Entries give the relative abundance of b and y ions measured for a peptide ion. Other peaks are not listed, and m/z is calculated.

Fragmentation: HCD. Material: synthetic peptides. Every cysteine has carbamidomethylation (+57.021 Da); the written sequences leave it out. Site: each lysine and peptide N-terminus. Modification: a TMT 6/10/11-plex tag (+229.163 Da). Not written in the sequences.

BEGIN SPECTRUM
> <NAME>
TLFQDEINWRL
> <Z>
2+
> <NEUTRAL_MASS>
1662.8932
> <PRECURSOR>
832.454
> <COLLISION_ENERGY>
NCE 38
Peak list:
288.2030: 16 "y2"
331.2179: 89 "b1"
444.3019: 72 "b2"
474.2823: 19 "y3"
588.3253: 26 "y4"
591.3704: 43 "b3"
701.4093: 43 "y5"
719.4290: 35 "b4"
766.9066: 27 "b10 2+"
830.4519: 91 "y6"
834.4559: 100 "b5"
945.4789: 19 "y7"
963.4985: 77 "b6"
1073.5375: 18 "y8"
1076.5825: 24 "b7"
1190.6255: 29 "b8"
1220.6058: 38 "y9"
1333.6899: 28 "y10"
1376.7048: 5 "b9"
END SPECTRUM

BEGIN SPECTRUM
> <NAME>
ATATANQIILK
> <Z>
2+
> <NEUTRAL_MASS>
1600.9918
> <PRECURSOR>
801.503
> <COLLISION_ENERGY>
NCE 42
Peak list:
301.2073: 79 "b1"
376.2757: 100 "y1"
402.2550: 72 "b2"
473.2921: 73 "b3"
489.3598: 76 "y2"
574.3398: 75 "b4"
602.4438: 47 "y3"
645.3769: 48 "b5"
715.5280: 15 "y4"
759.4199: 54 "b6"
843.5865: 4 "y5"
887.4784: 72 "b7"
957.6295: 7 "y6"
1000.5625: 27 "b8"
1028.6665: 4 "y7"
1113.6465: 10 "b9"
1129.7142: 2 "y8"
1200.7513: 2 "y9"
1226.7306: 2 "b10"
1301.7991: 2 "y10"
END SPECTRUM

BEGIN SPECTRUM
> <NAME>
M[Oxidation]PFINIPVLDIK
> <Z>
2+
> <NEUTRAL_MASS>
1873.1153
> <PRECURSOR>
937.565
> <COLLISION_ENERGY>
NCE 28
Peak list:
376.2757: 29 "y1"
377.2056: 85 "b1"
489.3598: 100 "y2"
604.3867: 15 "y3"
621.3268: 6 "b3"
717.4708: 10 "y4"
734.4108: 16 "b4"
749.4658: 14 "y11 2+"
848.4538: 12 "b5"
913.5920: 90 "y6"
961.5378: 29 "b6"
1026.6760: 12 "y7"
1140.7190: 18 "y8"
1157.6591: 2 "b8"
1253.8031: 5 "y9"
1385.7700: 13 "b10"
1497.9242: 21 "y11"
END SPECTRUM

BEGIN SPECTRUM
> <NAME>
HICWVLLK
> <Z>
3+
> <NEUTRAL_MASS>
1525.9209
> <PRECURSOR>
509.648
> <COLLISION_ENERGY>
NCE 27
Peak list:
245.1835: 3 "y2 2+"
301.7256: 6 "y3 2+"
320.6756: 23 "b3 2+"
351.2598: 1 "y4 2+"
367.2291: 6 "b1"
376.2757: 60 "y1"
413.7152: 96 "b4 2+"
444.2994: 1 "y5 2+"
463.2494: 69 "b5 2+"
480.3132: 11 "b2"
489.3598: 93 "y2"
519.7914: 15 "b6 2+"
576.3335: 1 "b7 2+"
602.4438: 100 "y3"
640.3438: 30 "b3"
701.5123: 15 "y4"
826.4232: 16 "b4"
887.5916: 4 "y5"
925.4916: 13 "b5"
1038.5757: 2 "b6"
END SPECTRUM

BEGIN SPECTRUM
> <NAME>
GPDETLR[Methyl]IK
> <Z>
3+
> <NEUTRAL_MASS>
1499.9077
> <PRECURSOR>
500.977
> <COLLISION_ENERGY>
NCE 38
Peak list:
287.1917: 20 "b1"
376.2757: 72 "y1"
386.7839: 11 "y4 2+"
437.3078: 42 "y5 2+"
489.3598: 83 "y2"
499.2714: 84 "b3"
501.8291: 100 "y6 2+"
506.7849: 26 "b7 2+"
607.8690: 26 "y8 2+"
628.3140: 47 "b4"
729.3616: 46 "b5"
842.4457: 21 "b6"
END SPECTRUM